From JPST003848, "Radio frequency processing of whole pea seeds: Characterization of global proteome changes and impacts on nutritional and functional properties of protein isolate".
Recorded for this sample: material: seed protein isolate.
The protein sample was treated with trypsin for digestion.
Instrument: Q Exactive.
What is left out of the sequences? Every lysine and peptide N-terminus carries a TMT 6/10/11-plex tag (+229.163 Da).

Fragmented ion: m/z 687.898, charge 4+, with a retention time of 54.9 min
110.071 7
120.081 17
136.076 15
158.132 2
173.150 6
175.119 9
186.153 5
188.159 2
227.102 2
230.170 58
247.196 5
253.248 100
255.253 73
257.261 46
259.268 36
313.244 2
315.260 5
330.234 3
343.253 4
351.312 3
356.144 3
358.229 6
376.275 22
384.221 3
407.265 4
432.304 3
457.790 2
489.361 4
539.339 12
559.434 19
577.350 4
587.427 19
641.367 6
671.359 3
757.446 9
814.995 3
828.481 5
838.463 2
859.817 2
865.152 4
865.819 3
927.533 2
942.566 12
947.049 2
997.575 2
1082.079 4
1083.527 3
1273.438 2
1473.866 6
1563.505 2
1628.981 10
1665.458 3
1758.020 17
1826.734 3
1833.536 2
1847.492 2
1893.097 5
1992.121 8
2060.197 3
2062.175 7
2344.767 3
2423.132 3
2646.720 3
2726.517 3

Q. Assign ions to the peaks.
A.
mz,ion
376.275,y(1)
539.339,y(2)
757.446,y(4)
828.481,y(5)
587.427,b(1)
407.265,b(3)²⁺
942.566,b(4)
1628.981,b(8)
814.995,b(8)²⁺
1758.020,b(9)
1992.121,b(11)
838.463,y(10)-H2O²⁺
559.434,a(1)
356.144,PEE internal
927.533,PEEITK internal
120.081,Imm-F
136.076,Imm-Y
230.170,tag ion

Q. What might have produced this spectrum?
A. KPEEITKDEYAAFYK, 0.99

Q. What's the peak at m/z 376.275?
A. The peak at m/z 376.275 belongs to y(1), i.e. the last residue (K), charge 1+.